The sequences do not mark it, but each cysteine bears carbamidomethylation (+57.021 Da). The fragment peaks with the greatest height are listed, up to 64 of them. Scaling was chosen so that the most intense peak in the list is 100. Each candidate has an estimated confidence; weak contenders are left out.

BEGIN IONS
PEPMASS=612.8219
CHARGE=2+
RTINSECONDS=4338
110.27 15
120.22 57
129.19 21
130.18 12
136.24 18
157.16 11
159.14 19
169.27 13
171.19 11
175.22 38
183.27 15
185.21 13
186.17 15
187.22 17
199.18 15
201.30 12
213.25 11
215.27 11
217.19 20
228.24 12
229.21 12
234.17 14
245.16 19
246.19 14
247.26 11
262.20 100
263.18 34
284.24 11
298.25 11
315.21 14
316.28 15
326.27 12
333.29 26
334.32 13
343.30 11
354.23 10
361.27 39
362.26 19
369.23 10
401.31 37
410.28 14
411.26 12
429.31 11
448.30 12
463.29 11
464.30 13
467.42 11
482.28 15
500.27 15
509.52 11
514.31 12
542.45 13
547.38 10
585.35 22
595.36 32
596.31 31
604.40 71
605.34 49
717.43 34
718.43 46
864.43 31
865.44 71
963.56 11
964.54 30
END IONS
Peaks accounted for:
  175.22 y1
  246.19 y2
  448.30 y4
  547.38 y5
  604.40 y6
  717.43 y7
  864.43 y8
  963.56 y9
  262.20 b2
  361.27 b3
  157.16 y1-18
  228.24 y2-18
  315.21 y3-18
  316.28 y3-17
  245.16 b2-17
  343.30 b3-18
  234.17 a2
  333.29 y3 or a3
Candidate sequences: {"FNVFIGVDSAR": 0.99}
Formula: C56H85N15O16 | Calculated mass: 1223.6299 Da | Mass error: -0.5 ppm | Share of listed intensity explained: 35% | Precursor neutral mass: 1223.629 Da | Residues the ladder does not order: F1-N2, D8-S9

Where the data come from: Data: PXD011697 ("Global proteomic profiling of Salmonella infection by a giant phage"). Conditions of this sample: organism: Salmonella enterica serovar Typhimurium; material: cells; medium: M9CA medium with glucose. The enzyme used for digestion was trypsin. The instrument in this experiment was Orbitrap Fusion Lumos. Fragment m/z values are accurate only to about 0.5.